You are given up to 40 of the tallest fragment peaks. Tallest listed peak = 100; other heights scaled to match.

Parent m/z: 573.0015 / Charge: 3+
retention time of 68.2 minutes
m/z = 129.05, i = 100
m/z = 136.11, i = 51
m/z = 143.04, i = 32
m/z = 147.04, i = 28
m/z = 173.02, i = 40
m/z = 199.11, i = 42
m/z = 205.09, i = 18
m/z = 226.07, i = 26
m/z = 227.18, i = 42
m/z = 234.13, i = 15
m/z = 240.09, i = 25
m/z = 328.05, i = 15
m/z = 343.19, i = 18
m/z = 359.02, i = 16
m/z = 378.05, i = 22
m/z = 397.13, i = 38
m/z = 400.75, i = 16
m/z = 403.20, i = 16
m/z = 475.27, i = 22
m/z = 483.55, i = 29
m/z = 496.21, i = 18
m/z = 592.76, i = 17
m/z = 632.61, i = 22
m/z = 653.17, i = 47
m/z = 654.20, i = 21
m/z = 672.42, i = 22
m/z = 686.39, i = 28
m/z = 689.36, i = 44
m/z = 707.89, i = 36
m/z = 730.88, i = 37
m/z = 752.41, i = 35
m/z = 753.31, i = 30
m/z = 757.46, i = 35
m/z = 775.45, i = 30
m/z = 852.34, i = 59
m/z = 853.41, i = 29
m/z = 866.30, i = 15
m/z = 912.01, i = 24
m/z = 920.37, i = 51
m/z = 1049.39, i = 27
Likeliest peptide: KQPALDVLYDVIKSK
Confidence in the match: very strong, 99%
Other contenders: none close
Mods: none | Formula: C79H133N19O23 | Monoisotopic mass: 1715.9822 Da | Precursor mass error: +0.3 ppm | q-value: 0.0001 | Observed mass: 1715.983 Da | Order not fixed by the main ion series: K1-Q2, P3-D6, D10-V11, I12-K13
Peak identities:
m/z = 129.05, i = 100, annotation = y1-H2O+ or b2++
m/z = 136.11, i = 51, annotation = immonium Y
m/z = 143.04, i = 32, annotation = ?
m/z = 147.04, i = 28, annotation = y1+
m/z = 173.02, i = 40, annotation = ?
m/z = 199.11, i = 42, annotation = ?
m/z = 205.09, i = 18, annotation = ?
m/z = 226.07, i = 26, annotation = ?
m/z = 227.18, i = 42, annotation = ?
m/z = 234.13, i = 15, annotation = y2+
m/z = 240.09, i = 25, annotation = b2-NH3+
m/z = 328.05, i = 15, annotation = ?
m/z = 343.19, i = 18, annotation = ?
m/z = 359.02, i = 16, annotation = ?
m/z = 378.05, i = 22, annotation = ?
m/z = 397.13, i = 38, annotation = ?
m/z = 400.75, i = 16, annotation = ?
m/z = 403.20, i = 16, annotation = ?
m/z = 475.27, i = 22, annotation = y4+
m/z = 483.55, i = 29, annotation = y8++
m/z = 496.21, i = 18, annotation = ?
m/z = 592.76, i = 17, annotation = ?
m/z = 632.61, i = 22, annotation = ?
m/z = 653.17, i = 47, annotation = b6+
m/z = 654.20, i = 21, annotation = b6+ 13C
m/z = 672.42, i = 22, annotation = y6-NH3+
m/z = 686.39, i = 28, annotation = ?
m/z = 689.36, i = 44, annotation = y6+
m/z = 707.89, i = 36, annotation = ?
m/z = 730.88, i = 37, annotation = y13++
m/z = 752.41, i = 35, annotation = b7+
m/z = 753.31, i = 30, annotation = ?
m/z = 757.46, i = 35, annotation = ?
m/z = 775.45, i = 30, annotation = ?
m/z = 852.34, i = 59, annotation = y7+
m/z = 853.41, i = 29, annotation = y7+ 13C
m/z = 866.30, i = 15, annotation = ?
m/z = 912.01, i = 24, annotation = ?
m/z = 920.37, i = 51, annotation = ?
m/z = 1049.39, i = 27, annotation = ?

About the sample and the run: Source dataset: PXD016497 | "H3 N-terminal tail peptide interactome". Sample origin: Xenopus laevis. Sample details: material: egg extract; extract: biotinylated H3.3 N-terminal tail peptide pull-down, streptavidin beads. The proteins were cleaved with trypsin. MS2 spectra: HCD, acquired on Orbitrap Fusion. The fragment scans are low resolution (about ±0.5 m/z).